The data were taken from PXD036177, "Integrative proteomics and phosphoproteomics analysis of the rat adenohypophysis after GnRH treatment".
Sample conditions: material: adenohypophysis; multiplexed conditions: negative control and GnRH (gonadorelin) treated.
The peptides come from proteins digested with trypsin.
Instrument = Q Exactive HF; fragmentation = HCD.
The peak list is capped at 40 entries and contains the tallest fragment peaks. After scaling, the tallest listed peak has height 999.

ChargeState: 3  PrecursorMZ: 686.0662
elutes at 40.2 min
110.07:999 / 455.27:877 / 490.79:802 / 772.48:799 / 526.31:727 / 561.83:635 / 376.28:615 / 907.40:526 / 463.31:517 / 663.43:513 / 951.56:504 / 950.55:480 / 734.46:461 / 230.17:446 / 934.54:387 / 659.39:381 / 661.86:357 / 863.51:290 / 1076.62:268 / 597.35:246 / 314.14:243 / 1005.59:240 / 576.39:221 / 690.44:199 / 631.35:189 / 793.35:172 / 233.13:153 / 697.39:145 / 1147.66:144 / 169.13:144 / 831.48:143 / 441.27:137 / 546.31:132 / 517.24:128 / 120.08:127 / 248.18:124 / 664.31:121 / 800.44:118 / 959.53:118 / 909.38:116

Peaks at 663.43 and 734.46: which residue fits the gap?
Delta = 71.03; match: alanine (A) (residue mass 71.04).

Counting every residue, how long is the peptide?
It has 16 residues.

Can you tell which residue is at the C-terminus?
Lysine, symbol K.

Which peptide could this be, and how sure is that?
(+229.16)-STQLLHAAAAEASLSK(+229.16), near certain

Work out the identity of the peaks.
110.07 H immonium, 455.27 b6^2, 490.79 b7^2, 772.48 b5, 526.31 b8^2, 561.83 b9^2, 376.28 y1, 463.31 y2, 663.43 y4, 734.46 y5, 230.17 tag ion, 934.54 y7, 659.39 b4, 661.86 b11^2, 863.51 y6, 1076.62 y9, 597.35 b10^2, 576.39 y3, 697.39 b12^2, 1147.66 y10, 546.31 b3
Likely interfering peptide: (+229.16)-DGDFENPVPYSGAVK(+229.16) [z=3] - 664.31 b4, 690.44 y5, 793.35 b5, 907.40 b6, 950.55 y7